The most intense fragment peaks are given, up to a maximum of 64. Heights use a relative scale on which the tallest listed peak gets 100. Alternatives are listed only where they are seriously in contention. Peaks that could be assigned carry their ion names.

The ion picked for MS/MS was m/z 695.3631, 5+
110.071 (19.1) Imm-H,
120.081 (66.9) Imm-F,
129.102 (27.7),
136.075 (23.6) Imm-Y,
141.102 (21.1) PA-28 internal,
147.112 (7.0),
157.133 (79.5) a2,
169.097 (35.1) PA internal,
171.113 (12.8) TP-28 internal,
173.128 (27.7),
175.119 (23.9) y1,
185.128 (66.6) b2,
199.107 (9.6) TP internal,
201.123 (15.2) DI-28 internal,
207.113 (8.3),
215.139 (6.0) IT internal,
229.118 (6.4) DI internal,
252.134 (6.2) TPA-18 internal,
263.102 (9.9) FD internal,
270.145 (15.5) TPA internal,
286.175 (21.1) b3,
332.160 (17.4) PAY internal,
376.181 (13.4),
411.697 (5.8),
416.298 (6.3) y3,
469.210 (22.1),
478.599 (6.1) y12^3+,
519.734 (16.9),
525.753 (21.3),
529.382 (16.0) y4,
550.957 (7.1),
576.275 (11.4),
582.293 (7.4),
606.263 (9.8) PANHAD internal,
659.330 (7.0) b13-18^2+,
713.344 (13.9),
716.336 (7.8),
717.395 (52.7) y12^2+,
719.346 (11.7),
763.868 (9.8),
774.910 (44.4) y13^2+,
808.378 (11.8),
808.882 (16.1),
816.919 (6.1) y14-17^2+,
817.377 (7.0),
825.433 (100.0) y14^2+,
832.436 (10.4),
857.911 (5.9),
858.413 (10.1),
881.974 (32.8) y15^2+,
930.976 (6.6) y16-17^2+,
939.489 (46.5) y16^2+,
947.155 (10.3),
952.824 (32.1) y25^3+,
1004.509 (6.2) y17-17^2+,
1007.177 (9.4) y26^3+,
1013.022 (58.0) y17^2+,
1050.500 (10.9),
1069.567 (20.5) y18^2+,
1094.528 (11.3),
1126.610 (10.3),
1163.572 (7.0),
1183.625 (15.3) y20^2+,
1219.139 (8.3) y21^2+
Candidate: AITPAYPANHADIIFDITDGNLRDSFDIIKR, probability 0.99
Molecular formula: C156H242N42O48
Share of listed intensity explained: 74%
Bonds covered: 16 of 30
Precursor neutral mass: 3471.779 Da
Residues the ladder does not order: A1-I2, P4-A5, P7-H10, D12-I13, G20-D27, I29-K30

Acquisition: Peptides were generated by digestion with trypsin. Recorded on Q Exactive HF-X.